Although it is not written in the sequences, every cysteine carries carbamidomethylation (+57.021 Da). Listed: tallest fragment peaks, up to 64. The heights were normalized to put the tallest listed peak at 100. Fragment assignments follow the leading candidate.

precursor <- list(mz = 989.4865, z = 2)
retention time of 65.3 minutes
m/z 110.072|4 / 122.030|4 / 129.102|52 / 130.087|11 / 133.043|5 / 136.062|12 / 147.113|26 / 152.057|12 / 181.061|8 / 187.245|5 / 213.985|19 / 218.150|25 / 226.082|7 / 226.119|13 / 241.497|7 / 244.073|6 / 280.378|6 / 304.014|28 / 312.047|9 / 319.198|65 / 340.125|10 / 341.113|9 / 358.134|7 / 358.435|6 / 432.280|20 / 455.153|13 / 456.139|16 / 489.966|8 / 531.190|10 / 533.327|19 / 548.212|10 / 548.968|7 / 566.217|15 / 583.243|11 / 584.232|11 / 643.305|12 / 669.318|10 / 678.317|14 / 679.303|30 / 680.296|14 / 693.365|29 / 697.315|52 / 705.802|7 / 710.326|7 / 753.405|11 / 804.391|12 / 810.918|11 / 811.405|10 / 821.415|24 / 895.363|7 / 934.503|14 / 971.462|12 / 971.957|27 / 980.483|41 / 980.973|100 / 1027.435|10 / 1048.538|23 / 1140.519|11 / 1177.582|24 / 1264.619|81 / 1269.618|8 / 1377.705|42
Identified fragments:
147.113 y1
218.150 y2
319.198 y3
432.280 y4
533.327 y5
693.365 y6
821.415 y7
934.503 y8
1048.538 y9
1177.582 y10
1264.619 y11
1377.705 y12
753.405 y13++
810.918 y14++
358.134 b3
643.305 b11++
129.102 y1-H2O
130.087 y1-NH3
804.391 y7-NH3
226.082 b2-NH3
340.125 b3-H2O
341.113 b3-NH3
455.153 b4-H2O
456.139 b4-NH3
583.243 b5-H2O
584.232 b5-NH3
697.315 b6-NH3
1027.435 b9-NH3
1140.519 b10-NH3
980.483 precursor-H2O++
980.973 precursor-NH3++
133.043 immonium C(cam)
Proposed sequence: QNDDKLSENLQCTITAK (0.99)
Modified residues: only the fixed ones; Theoretical neutral mass: 1976.9473 Da; Error: +5.6 ppm; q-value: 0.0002; Order not shown by the fragments: Q1-D3

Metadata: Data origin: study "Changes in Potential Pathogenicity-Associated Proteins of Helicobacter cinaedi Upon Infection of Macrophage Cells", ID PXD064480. The sample is from Helicobacter cinaedi CCUG 18818 = ATCC BAA-847. Peptides were produced with trypsin as the protease. Mass spectrometer used: Q Exactive HF.